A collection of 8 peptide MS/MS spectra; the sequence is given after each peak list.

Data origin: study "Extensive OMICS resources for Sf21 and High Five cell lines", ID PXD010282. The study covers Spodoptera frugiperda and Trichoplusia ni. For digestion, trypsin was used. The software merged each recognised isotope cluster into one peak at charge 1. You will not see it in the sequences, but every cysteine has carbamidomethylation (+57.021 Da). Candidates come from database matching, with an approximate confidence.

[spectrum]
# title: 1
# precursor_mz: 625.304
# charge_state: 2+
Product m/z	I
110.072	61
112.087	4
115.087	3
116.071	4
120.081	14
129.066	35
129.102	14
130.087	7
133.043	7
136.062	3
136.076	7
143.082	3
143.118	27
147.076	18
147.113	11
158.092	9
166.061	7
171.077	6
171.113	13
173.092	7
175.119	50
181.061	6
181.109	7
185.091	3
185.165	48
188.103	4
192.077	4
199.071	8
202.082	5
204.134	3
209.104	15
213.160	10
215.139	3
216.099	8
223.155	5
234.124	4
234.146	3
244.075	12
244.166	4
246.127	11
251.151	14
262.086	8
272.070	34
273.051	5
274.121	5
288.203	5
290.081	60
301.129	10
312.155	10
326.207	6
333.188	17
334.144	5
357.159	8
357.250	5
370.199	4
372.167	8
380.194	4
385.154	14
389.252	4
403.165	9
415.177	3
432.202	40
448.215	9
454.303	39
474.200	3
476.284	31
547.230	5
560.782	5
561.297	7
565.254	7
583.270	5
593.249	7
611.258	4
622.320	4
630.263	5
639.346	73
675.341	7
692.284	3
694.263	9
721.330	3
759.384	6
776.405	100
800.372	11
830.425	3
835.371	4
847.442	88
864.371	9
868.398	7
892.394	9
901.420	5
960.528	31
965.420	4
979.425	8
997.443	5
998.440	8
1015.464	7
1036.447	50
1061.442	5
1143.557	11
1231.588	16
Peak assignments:
* 175.12 = y1
* 288.20 = y2
* 389.25 = y3
* 476.28 = y4
* 639.35 = y5
* 776.41 = y6
* 847.44 = y7
* 960.53 = y8
* 560.78 = y9++
* 290.08 = b2
* 403.17 = b3
* 474.20 = b4
* 611.26 = b5
* 158.09 = y1-NH3
* 622.32 = y5-NH3
* 759.38 = y6-NH3
* 380.19 = y6-NH3++
* 272.07 = b2-H2O
* 385.15 = b3-H2O
* 593.25 = b5-H2O
* 262.09 = a2
* 583.27 = a5
* 181.11 = AH-CO internal
* 209.10 = AH internal
* 215.14 = TL internal
* 246.13 = CI-CO internal
* 274.12 = CI internal
* 301.13 = HY internal
* 372.17 = AHY internal
* 110.07 = imm. H
* 112.09 = imm. R-NH3
* 133.04 = imm. C(cam)
* 136.08 = imm. Y
Proposed peptides:
1. ECIAHYSTLR (99%)

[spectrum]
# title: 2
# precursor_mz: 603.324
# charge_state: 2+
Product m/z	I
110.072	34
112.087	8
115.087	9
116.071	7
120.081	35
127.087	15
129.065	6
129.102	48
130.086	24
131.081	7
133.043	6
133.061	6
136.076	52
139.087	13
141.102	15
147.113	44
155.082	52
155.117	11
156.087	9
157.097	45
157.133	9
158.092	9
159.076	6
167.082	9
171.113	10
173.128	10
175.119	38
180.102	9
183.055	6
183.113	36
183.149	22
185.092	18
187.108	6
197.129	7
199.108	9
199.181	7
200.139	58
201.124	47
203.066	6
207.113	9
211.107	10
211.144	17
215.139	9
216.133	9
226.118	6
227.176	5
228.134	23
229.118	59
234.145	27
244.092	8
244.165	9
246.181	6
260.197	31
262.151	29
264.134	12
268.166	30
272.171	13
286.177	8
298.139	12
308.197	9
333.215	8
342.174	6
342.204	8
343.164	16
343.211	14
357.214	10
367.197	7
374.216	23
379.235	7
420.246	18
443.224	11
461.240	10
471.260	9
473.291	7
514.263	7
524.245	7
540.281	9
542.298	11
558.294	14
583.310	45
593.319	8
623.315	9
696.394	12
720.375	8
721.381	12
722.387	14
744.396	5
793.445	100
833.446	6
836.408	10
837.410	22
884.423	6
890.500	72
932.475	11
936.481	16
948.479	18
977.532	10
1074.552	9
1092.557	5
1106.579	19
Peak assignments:
* 147.11 = y1
* 234.15 = y2
* 333.22 = y3
* 420.25 = y4
* 583.31 = y5
* 696.39 = y6
* 793.45 = y7
* 890.50 = y8
* 977.53 = y9
* 1092.56 = y10
* 229.12 = b2
* 129.10 = y1-H2O
* 130.09 = y1-NH3
* 216.13 = y2-H2O
* 1074.55 = y10-H2O
* 211.11 = b2-H2O
* 298.14 = b3-H2O
* 201.12 = a2
* 308.20 = PPI internal
* 461.24 = PIYS internal
* 471.26 = PPIY internal
* 558.29 = PPIYS internal
* 136.08 = imm. Y
Proposed peptides:
1. LDSPPIYSVSK (99%)

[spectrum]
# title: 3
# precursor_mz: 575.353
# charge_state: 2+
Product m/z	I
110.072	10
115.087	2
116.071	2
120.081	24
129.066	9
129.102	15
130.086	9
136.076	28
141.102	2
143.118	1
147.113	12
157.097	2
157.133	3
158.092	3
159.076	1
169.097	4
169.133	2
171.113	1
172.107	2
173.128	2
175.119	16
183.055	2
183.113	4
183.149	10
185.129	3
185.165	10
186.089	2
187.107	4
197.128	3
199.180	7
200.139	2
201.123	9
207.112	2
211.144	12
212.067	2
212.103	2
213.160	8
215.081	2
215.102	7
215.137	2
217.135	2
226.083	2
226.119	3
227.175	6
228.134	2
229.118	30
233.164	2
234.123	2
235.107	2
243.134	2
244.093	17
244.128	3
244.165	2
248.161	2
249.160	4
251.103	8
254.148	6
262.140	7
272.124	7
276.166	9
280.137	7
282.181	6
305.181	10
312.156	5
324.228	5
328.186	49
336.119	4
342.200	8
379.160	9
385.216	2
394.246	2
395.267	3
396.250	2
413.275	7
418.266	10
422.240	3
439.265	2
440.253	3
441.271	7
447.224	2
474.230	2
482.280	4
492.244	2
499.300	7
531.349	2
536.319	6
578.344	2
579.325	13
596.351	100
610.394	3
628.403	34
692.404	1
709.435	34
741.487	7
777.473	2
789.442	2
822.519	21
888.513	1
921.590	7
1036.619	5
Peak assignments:
* 175.12 = y1
* 499.30 = y4
* 596.35 = y5
* 709.44 = y6
* 822.52 = y7
* 921.59 = y8
* 1036.62 = y9
* 229.12 = b2
* 328.19 = b3
* 441.27 = b4
* 158.09 = y1-NH3
* 385.22 = y3-NH3
* 579.33 = y5-NH3
* 692.40 = y6-NH3
* 201.12 = a2
* 413.28 = a4
* 183.15 = IP-CO internal
* 185.17 = VI-CO internal
* 187.11 = DV-CO internal
* 199.18 = II-CO internal
* 200.14 = NI-CO internal
* 211.14 = IP internal
* 212.10 = PN internal
* 213.16 = VI internal
* 215.10 = DV internal
* 227.18 = II internal
* 228.13 = NI internal
* 324.23 = IIP internal
* 422.24 = IPPN internal
Proposed peptides:
1. IDVIIPPNIR (99%)

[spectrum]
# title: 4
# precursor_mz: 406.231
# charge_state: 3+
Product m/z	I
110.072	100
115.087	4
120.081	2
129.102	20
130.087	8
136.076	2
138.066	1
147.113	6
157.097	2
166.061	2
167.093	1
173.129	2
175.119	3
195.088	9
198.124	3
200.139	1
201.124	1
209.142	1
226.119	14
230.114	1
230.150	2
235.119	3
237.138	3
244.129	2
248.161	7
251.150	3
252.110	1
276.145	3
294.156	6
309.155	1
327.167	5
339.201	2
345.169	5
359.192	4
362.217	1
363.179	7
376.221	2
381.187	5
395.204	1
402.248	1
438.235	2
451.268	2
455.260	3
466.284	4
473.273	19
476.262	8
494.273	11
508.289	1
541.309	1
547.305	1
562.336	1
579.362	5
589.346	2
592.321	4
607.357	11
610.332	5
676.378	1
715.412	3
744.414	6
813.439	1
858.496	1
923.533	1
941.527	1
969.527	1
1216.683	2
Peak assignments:
* 147.11 = y1
* 248.16 = y2
* 376.22 = y3
* 473.27 = y4
* 237.14 = y4++
* 610.33 = y5
* 923.53 = y8
* 195.09 = b2
* 294.16 = b3
* 381.19 = b4
* 494.27 = b5
* 607.36 = b6
* 744.41 = b7
* 969.53 = b9
* 129.10 = y1-H2O
* 130.09 = y1-NH3
* 230.15 = y2-H2O
* 359.19 = y3-NH3
* 455.26 = y4-H2O
* 592.32 = y5-H2O
* 276.15 = b3-H2O
* 363.18 = b4-H2O
* 476.26 = b5-H2O
* 589.35 = b6-H2O
* 167.09 = a2
* 579.36 = a6
* 941.53 = a9
* 1216.68 = precursor
* 157.10 = GV internal
* 173.13 = SL-CO internal
* 198.12 = PQ-CO internal
* 201.12 = SL internal
* 226.12 = PQ internal
* 230.11 = QT internal
* 235.12 = HP internal
* 244.13 = GVS internal
* 251.15 = IH internal
* 309.16 = PQT-H2O internal
* 327.17 = PQT internal
* 451.27 = SLIH internal
* 110.07 = imm. H
Proposed peptides:
1. HGVSLIHPQTK (99%)

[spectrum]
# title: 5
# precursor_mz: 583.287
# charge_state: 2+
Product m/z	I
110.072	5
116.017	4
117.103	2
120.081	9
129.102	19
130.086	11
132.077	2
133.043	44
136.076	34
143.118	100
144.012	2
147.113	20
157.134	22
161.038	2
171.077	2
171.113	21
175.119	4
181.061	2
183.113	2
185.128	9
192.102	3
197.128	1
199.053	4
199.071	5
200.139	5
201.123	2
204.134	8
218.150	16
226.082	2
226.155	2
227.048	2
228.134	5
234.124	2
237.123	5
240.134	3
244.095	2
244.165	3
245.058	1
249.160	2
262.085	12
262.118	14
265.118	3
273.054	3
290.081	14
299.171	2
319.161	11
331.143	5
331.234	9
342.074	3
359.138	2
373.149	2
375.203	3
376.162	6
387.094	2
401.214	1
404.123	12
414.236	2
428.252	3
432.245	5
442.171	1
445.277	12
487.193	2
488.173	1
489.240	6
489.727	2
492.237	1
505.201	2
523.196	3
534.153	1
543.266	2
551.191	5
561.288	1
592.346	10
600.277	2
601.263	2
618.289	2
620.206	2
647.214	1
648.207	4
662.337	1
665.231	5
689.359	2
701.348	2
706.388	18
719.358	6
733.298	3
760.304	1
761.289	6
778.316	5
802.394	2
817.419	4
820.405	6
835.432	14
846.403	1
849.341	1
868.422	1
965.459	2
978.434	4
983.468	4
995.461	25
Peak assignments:
* 147.11 = y1
* 218.15 = y2
* 331.23 = y3
* 445.28 = y4
* 592.35 = y5
* 706.39 = y6
* 835.43 = y7
* 995.46 = y8
* 171.11 = b2
* 331.14 = b3
* 129.10 = y1-H2O
* 130.09 = y1-NH3
* 200.14 = y2-H2O
* 201.12 = y2-NH3
* 428.25 = y4-NH3
* 689.36 = y6-NH3
* 817.42 = y7-H2O
* 978.43 = y8-NH3
* 442.17 = b4-H2O
* 143.12 = a2
* 157.13 = LA-CO internal
* 185.13 = LA internal
* 226.08 = EN-H2O internal
* 228.13 = NL internal
* 234.12 = NF-CO internal
* 244.10 = EN internal
* 262.09 = CE-CO internal
* 262.12 = NF internal
* 290.08 = CE internal
* 299.17 = NLA internal
* 375.20 = FNL internal
* 376.16 = NFN internal
* 404.12 = CEN internal
* 505.20 = ENFN internal
* 551.19 = CENF internal
* 120.08 = imm. F
* 133.04 = imm. C(cam)
Proposed peptides:
1. AVCENFNLAK (99%)

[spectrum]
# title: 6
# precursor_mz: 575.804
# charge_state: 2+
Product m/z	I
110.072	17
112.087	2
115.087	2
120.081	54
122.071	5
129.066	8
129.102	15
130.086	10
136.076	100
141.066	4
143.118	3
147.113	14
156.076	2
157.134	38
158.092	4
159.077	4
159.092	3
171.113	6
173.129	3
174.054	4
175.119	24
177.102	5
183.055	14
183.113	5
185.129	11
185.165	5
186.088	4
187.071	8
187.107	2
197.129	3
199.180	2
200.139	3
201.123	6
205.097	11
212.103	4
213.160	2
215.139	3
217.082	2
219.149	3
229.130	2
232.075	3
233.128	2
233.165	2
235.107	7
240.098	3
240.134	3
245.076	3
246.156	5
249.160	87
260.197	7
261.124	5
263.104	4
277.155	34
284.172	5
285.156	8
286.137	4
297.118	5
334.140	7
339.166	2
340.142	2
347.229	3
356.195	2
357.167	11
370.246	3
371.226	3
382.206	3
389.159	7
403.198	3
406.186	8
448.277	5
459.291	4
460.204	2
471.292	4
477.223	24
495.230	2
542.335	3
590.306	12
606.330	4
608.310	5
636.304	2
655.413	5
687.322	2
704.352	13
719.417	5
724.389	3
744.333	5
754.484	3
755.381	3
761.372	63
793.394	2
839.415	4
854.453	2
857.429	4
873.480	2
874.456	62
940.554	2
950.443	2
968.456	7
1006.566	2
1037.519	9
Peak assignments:
* 175.12 = y1
* 246.16 = y2
* 406.19 = y3
* 477.22 = y4
* 590.31 = y5
* 704.35 = y6
* 761.37 = y7
* 874.46 = y8
* 1037.52 = y9
* 277.16 = b2
* 158.09 = y1-NH3
* 229.13 = y2-NH3
* 389.16 = y3-NH3
* 687.32 = y6-NH3
* 857.43 = y8-NH3
* 249.16 = a2
* 143.12 = LG-CO internal
* 157.13 = LA-CO internal
* 171.11 = LG internal
* 185.13 = LA internal
* 232.08 = AC internal
* 285.16 = LGN internal
* 356.20 = GNLA internal
* 112.09 = imm. R-NH3
* 136.08 = imm. Y
Proposed peptides:
1. LYLGNLACAR (99%)

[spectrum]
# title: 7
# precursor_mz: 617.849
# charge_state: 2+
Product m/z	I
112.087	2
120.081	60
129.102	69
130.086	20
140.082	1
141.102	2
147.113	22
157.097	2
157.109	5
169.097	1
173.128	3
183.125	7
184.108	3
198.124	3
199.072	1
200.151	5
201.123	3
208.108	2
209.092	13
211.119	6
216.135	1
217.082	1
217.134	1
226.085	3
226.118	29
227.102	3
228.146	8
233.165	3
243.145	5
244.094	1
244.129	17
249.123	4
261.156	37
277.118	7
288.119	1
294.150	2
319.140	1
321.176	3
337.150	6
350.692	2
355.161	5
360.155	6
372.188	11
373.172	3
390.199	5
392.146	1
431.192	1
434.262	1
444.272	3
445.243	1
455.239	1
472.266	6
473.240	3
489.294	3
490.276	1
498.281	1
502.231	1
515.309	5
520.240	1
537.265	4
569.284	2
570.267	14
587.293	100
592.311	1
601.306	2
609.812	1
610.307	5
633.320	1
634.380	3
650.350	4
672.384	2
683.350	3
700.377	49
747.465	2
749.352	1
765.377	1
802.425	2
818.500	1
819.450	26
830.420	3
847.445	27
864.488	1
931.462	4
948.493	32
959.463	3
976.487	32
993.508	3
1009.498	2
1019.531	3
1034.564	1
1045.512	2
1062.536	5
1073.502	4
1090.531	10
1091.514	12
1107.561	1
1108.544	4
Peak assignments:
* 147.11 = y1
* 321.18 = y3
* 434.26 = y4
* 634.38 = y6
* 747.47 = y7
* 818.50 = y8
* 1034.56 = y10
* 201.12 = b2
* 129.10 = y1-H2O
* 130.09 = y1-NH3
* 216.14 = y2-H2O
* 173.13 = a2
Proposed peptides:
1. LSSEAISLISSK (90%)

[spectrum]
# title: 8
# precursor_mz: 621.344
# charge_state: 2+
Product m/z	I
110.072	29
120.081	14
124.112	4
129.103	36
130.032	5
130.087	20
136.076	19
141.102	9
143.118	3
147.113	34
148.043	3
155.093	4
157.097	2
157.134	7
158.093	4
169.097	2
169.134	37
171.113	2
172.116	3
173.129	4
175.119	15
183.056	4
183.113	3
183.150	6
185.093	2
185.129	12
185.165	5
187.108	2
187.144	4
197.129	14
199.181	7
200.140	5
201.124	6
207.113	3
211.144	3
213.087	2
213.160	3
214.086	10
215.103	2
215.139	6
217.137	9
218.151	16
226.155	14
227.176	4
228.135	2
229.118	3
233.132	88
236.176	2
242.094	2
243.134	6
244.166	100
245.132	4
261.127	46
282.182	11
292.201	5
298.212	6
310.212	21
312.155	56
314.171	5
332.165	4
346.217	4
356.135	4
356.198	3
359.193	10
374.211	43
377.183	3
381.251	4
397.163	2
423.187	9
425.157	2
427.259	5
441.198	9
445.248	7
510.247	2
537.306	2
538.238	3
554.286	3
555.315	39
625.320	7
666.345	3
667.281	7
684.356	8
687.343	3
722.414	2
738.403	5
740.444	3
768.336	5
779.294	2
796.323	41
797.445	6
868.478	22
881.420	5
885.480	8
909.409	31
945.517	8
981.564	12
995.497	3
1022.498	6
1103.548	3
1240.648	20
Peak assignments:
* 147.11 = y1
* 244.17 = y2
* 359.19 = y3
* 555.32 = y5
* 684.36 = y6
* 797.45 = y7
* 868.48 = y8
* 981.56 = y9
* 261.13 = b2
* 374.21 = b3
* 445.25 = b4
* 129.10 = y1-H2O
* 130.09 = y1-NH3
* 226.16 = y2-H2O
* 537.31 = y5-H2O
* 666.35 = y6-H2O
* 197.13 = b2-CH4SO
* 310.21 = b3-CH4SO
* 356.20 = b3-H2O
* 381.25 = b4-CH4SO
* 233.13 = a2
* 346.22 = a3
* 298.21 = LIA internal
* 312.16 = PVD internal
* 314.17 = AIE internal
* 427.26 = IAIE internal
* 441.20 = EPVD internal
Proposed peptides:
1. M[+15.9949]LIAIEPVDPK (99%)